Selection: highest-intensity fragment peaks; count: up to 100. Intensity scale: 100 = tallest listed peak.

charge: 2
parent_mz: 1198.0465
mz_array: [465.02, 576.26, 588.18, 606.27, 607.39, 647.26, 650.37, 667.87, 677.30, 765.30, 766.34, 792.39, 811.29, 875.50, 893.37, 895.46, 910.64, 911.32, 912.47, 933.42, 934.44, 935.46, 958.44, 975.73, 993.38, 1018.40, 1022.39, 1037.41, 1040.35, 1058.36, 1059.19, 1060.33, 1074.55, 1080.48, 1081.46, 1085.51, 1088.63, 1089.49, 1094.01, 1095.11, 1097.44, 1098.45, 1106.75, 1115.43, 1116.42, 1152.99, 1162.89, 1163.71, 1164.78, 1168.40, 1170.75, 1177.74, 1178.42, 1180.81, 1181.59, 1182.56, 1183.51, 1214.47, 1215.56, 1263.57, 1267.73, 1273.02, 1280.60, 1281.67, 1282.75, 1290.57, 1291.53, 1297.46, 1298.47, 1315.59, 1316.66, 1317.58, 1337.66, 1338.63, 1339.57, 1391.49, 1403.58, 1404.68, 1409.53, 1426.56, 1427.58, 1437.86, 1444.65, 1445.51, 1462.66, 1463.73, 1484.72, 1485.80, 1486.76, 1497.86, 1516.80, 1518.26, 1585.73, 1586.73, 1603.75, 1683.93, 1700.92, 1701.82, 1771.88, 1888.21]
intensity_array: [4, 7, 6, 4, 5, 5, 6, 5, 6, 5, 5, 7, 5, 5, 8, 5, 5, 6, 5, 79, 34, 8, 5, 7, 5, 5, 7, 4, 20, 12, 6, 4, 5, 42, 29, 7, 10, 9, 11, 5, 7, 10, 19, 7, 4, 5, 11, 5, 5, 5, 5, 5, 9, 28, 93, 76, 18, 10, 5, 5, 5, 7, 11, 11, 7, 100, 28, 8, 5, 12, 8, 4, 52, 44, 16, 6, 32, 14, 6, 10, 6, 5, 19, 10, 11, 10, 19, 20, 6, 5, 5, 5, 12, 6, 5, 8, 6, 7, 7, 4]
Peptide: EMFTDADTFGVTFPADMAITSK, almost certain
Elemental formula: C106H159N23O36S2
Error: +1.0 ppm
Intensity explained: 57%
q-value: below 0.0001
Peak annotations:
m/z 1181.59: y11
m/z 933.42: y9
m/z 1182.56: y11 isotope
m/z 1337.66: y13
m/z 1338.63: y13 isotope
m/z 1080.48: y10
m/z 934.44: y9 isotope
m/z 1081.46: y10 isotope
m/z 1040.35: b9-H2O
m/z 1485.80: y14 isotope
m/z 1444.65: b13-H2O
m/z 1484.72: y14
m/z 1585.73: y15
m/z 1315.59: b12
m/z 1058.36: b9
m/z 1280.60: y12
m/z 1462.66: b13
m/z 1281.67: y12 isotope
m/z 1463.73: b13 isotope
m/z 1445.51: b13-H2O isotope
m/z 1214.47: b11
m/z 1316.66: b12 isotope
m/z 1297.46: b12-H2O
m/z 893.37: b8-H2O
m/z 792.39: b7-H2O
m/z 1115.43: b10
m/z 1701.82: y16 isotope
m/z 1771.88: y17
m/z 1097.44: b10-H2O
m/z 911.32: b8
m/z 677.30: b6-H2O
m/z 650.37: y6
m/z 1586.73: y15 isotope
m/z 1700.92: y16
m/z 1059.19: b9 isotope
m/z 765.30: y7
m/z 1263.57: y12-NH3
m/z 1215.56: b11 isotope
m/z 1298.47: b12-H2O isotope
m/z 606.27: b5-H2O
m/z 1116.42: b10 isotope

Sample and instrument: Origin (species): Magallana gigas. Experimental condition: material: gill mitochondria; extract: phosphoprotein-enriched mitochondrial proteins. The protease used was trypsin. Fragment m/z values are accurate only to about 0.5.